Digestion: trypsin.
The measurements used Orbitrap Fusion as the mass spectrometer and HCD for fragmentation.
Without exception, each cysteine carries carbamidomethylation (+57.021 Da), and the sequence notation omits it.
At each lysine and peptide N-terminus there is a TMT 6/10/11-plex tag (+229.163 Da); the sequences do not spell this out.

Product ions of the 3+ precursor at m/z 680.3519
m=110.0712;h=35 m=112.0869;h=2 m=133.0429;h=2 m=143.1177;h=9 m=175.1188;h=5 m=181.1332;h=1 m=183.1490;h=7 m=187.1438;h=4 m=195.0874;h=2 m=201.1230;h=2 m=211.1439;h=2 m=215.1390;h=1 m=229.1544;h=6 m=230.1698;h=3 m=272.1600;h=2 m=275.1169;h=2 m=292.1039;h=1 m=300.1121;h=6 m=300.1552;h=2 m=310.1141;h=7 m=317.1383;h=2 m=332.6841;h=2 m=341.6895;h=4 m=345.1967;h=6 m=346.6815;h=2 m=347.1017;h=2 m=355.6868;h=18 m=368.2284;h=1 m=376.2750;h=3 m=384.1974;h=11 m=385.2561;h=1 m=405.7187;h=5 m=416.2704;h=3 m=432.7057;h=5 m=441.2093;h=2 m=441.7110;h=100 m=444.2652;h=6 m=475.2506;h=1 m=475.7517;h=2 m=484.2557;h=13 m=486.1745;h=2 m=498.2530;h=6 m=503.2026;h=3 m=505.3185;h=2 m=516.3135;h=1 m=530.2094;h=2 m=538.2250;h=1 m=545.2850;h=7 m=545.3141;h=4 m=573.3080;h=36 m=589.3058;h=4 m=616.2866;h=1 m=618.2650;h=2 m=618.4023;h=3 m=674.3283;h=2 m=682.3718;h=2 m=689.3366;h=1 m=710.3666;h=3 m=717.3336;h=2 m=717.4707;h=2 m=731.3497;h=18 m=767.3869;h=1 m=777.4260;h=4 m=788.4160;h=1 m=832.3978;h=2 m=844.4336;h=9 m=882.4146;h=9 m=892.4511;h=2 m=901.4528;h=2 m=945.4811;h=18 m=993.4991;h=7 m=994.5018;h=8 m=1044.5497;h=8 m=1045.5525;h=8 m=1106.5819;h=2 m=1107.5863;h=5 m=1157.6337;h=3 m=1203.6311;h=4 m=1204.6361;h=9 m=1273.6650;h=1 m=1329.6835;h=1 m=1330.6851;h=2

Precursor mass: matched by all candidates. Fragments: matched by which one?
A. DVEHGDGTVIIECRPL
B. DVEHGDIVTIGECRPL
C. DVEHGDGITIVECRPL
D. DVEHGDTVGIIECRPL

Choice B (DVEHGDIVTIGECRPL). Matched b and y ions: 15 for A, 20 for B, 15 for C and 15 for D.

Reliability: confident, 99%
Assigned peaks: 441.7110 (b6^2), 573.3080 (b3), 110.0712 (H immonium), 945.4811 (y8), 355.6868 (b4^2), 731.3497 (y6), 384.1974 (b5^2), 882.4146 (b6), 844.4336 (y7), 1045.5525 (y9 M+1), 1044.5497 (y9), 310.1141 (internal-HGD), 545.2850 (y4), 345.1967 (b1), 498.2530 (b7^2), 444.2652 (b2), 229.1544 (y2), 432.7057 (b6-18^2), 187.1438 (internal-TI-28), 545.3141 (a3), 589.3058 (b9-18^2), 230.1698 (intact tag), 503.2026 (internal-GECR), 416.2704 (a2), 710.3666 (b4), 1157.6337 (y10), 272.1600 (internal-TIG), 133.0429 (C(cam) immonium), 347.1017 (internal-GEC), 112.0869 (R-17 immonium), 211.1439 (y2-18), 201.1230 (internal-VT), 674.3283 (y5), 300.1552 (internal-IGE), 195.0874 (internal-HG), 346.6815 (b4-18^2), 682.3718 (a4), 317.1383 (internal-CR), 368.2284 (y3-17), 767.3869 (b5), 215.1390 (internal-TI), 1329.6835 (y12), 385.2561 (y3)